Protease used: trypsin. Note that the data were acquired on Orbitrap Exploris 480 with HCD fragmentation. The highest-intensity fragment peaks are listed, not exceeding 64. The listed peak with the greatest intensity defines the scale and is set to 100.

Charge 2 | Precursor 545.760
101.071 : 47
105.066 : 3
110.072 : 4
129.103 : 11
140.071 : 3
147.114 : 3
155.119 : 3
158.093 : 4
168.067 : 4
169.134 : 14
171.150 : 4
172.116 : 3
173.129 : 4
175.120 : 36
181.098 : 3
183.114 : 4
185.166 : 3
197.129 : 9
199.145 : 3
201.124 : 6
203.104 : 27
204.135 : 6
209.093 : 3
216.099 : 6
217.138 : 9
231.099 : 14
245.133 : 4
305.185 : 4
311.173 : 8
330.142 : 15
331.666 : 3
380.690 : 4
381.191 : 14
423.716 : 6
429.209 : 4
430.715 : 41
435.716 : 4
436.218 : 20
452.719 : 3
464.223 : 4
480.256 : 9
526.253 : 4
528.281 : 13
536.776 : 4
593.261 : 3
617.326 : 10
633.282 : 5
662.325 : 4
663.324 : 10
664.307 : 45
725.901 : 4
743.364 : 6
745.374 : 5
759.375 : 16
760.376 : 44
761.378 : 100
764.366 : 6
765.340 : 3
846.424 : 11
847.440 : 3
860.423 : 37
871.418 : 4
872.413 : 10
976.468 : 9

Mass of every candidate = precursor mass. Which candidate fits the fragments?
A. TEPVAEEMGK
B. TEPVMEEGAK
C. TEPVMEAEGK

A, i.e. TEPVAEEMGK. The number of matched b and y ions is 8 for A, 5 for B and 6 for C.

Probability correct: 99%
What each peak is: 129.10 (y1-H2O), 147.11 (y1), 203.10 (a2), 204.14 (y2), 231.10 (b2), 430.72 (y8 2+), 464.22 (y4), 526.25 (internal PVAEE), 593.26 (y5), 664.31 (y6), 860.42 (y8)